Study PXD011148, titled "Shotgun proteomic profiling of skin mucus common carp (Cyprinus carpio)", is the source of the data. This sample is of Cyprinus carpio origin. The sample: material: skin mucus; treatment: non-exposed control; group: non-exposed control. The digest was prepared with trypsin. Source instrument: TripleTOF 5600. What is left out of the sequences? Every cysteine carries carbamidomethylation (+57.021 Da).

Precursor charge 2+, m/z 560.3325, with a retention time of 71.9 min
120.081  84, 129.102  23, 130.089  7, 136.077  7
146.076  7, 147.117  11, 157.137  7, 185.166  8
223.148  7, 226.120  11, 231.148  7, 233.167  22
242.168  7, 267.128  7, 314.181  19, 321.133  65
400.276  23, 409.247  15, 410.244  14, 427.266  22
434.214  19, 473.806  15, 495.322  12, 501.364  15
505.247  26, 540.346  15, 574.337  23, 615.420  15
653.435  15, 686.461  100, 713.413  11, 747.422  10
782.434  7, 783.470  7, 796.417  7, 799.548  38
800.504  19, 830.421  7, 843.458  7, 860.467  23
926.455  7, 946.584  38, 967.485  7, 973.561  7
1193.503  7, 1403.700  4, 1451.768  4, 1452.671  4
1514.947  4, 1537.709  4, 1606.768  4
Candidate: (+42.01)-MFLANKLIK
Match confidence: firm
Precursor error: -1.6 ppm
Share of listed intensity explained: 55%
Observed mass: 1118.650 Da
Fragment assignments: 686.461 [y6], 120.081 [imm(F)], 321.133 [b2], 799.548 [y7], 505.247 [b4], 129.102 [y1-H2O], 860.467 [b7], 400.276 [y7(2+)], 427.266 [internal LANK], 434.214 [b3], 473.806 [y8(2+)], 615.420 [y5], 130.089 [y1-NH3], 843.458 [b7-NH3], 973.561 [b8]